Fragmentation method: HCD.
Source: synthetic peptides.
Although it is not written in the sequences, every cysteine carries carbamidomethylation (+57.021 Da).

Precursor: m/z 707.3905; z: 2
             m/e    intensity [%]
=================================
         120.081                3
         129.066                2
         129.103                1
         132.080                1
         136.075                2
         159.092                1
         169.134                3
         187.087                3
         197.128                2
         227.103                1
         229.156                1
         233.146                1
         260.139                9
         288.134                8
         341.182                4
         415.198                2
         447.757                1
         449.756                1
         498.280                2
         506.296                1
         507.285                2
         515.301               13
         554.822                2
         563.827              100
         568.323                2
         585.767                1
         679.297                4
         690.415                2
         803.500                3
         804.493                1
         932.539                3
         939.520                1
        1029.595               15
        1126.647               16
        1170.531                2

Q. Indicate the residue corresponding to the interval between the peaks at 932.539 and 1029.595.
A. They sit 97.056 apart, and that matches proline (P) (residue mass 97.053).

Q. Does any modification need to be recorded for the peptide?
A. Modifications to report: none.

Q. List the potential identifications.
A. TWPPELSRTLTL, probability 99%

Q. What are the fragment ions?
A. 159.092 [W immonium] | 227.103 [int(PE)] | 260.139 [a2] | 288.134 [b2] | 506.296 [y9-H2O++] | 515.301 [y9++] | 554.822 [y10-H2O++] | 563.827 [y10++] | 690.415 [y6] | 803.500 [y7] | 932.539 [y8] | 1029.595 [y9] | 1126.647 [y10]

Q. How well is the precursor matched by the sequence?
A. Against the calculated m/z of 707.3905, the error is +0.1 ppm.

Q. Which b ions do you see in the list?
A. b2.

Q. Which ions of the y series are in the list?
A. y6, y7, y8, y9 and y10.

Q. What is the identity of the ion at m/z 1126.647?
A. The ion observed at m/z 1126.647 is y10. It represents the last 10 residues (PPELSRTLTL), charge 1+.